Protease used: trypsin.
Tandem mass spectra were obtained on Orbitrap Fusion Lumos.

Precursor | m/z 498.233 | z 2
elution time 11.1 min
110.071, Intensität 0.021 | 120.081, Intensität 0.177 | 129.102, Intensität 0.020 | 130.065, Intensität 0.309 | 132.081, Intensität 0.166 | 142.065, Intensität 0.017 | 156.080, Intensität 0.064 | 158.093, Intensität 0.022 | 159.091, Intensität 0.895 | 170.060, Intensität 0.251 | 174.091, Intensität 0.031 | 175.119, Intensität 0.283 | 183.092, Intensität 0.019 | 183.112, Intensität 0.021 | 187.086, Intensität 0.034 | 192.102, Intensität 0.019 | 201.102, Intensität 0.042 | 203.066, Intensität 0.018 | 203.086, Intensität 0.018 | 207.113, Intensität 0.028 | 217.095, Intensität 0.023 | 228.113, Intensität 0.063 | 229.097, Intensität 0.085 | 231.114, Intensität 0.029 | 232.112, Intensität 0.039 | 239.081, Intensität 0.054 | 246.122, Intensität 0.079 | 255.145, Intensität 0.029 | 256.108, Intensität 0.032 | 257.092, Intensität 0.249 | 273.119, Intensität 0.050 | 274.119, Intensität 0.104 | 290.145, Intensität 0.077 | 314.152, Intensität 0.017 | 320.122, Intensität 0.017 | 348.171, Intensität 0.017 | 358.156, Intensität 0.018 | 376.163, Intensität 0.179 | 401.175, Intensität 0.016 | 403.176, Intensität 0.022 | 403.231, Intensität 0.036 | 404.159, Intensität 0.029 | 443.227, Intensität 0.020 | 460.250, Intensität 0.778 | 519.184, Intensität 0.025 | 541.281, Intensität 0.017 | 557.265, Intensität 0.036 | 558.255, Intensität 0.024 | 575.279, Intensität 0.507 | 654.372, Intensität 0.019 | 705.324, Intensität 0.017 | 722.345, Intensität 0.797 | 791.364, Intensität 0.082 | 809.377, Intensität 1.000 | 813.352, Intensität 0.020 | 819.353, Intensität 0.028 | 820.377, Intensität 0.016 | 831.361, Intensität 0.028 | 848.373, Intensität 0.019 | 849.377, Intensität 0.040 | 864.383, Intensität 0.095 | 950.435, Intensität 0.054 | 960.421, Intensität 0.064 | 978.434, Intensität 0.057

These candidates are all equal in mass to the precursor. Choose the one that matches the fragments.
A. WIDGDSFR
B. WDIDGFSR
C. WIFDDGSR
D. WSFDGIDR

Answer D: WSFDGIDR.

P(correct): 99%
Fragment ions: 175.119 = y1 | 290.145 = y2 | 403.231 = y3 | 460.250 = y4 | 575.279 = y5 | 722.345 = y6 | 809.377 = y7 | 274.119 = b2 | 158.093 = y1-NH3 | 273.119 = y2-NH3 | 443.227 = y4-NH3 | 557.265 = y5-H2O | 558.255 = y5-NH3 | 705.324 = y6-NH3 | 791.364 = y7-H2O | 256.108 = b2-H2O | 403.176 = b3-H2O | 246.122 = a2 | 320.122 = int. FDG | 120.081 = F immonium | 159.091 = W immonium